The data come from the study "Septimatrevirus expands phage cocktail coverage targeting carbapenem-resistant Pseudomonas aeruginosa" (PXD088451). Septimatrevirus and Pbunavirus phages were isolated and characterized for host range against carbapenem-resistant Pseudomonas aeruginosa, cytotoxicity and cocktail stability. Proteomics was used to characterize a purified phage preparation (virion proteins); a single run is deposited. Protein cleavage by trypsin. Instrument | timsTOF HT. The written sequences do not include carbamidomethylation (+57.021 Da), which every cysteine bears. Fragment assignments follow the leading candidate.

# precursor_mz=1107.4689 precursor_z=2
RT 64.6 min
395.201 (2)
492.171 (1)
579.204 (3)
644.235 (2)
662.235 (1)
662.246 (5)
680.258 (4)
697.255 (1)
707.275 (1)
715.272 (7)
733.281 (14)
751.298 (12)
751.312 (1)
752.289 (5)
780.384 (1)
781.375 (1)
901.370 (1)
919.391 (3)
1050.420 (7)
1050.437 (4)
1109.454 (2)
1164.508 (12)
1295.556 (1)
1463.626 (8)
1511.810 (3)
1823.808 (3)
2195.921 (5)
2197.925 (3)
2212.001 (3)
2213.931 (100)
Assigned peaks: 395.201 -> y3; 492.171 -> b5; 579.204 -> b6; 662.246 -> b7-18; 680.258 -> b7; 733.281 -> b8-18; 751.298 -> b8; 780.384 -> y6; 901.370 -> b10-18; 919.391 -> b10; 1050.420 -> b11; 1164.508 -> y10; 1295.556 -> y11; 1463.626 -> y13; 1823.808 -> y17; 2213.931 -> p
Potential peptides:
  DSGMTSTAPAMPDGDWQAYGR - very likely, 90%
Modifications: none; Molecular formula: C92H136N26O34S2; Calculated mass: 2212.9154 Da; Intensity explained: 82%; Bond coverage: 9 of 20; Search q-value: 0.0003